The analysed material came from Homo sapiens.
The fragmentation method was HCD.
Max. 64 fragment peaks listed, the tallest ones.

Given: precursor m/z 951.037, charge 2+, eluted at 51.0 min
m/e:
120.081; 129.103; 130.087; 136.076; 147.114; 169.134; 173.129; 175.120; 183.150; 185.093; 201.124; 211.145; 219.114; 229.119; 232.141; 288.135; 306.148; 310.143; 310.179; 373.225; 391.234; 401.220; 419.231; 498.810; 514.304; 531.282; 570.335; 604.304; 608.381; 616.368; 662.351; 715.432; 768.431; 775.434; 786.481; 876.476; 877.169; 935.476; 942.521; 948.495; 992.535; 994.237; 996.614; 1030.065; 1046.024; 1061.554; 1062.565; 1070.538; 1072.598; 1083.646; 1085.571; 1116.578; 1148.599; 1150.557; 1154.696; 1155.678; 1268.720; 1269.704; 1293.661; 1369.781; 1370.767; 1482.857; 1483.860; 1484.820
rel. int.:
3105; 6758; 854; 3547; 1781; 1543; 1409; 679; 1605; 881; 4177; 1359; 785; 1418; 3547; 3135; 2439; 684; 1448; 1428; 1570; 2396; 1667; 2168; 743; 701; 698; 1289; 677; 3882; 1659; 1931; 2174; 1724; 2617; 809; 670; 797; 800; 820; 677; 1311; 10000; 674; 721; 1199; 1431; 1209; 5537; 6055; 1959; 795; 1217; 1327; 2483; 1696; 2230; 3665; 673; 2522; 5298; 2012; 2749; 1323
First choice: FASILTNASPLAVNLLEK [0.90]
Modifications: none
Explained intensity: 56%
Protein: Mitogen-activated protein kinase 12 (MAPK12, P53778)
Taxon: Homo sapiens
Neutral mass: 1900.059 Da
Order not shown by the fragments: F1-A2, P10-L11, N14-E17
Ions assigned: [(120.081, "immonium F"), (129.103, "y1-H2O"), (130.087, "y1-NH3"), (147.114, "y1"), (173.129, "SI-CO internal"), (183.150, "PL-CO internal"), (185.093, "SP internal"), (201.124, "SI internal"), (211.145, "PL internal"), (219.114, "b2"), (288.135, "b3-H2O"), (306.148, "b3"), (391.234, "a4"), (401.220, "b4-H2O"), (419.231, "b4"), (498.810, "y9^2+"), (514.304, "b5-H2O"), (608.381, "PLAVNL internal"), (616.368, "y5"), (715.432, "y6"), (786.481, "y7"), (996.614, "y9"), (1083.646, "y10"), (1154.696, "y11"), (1268.720, "y12"), (1369.781, "y13"), (1482.857, "y14"), (1483.860, "y14 isotope")]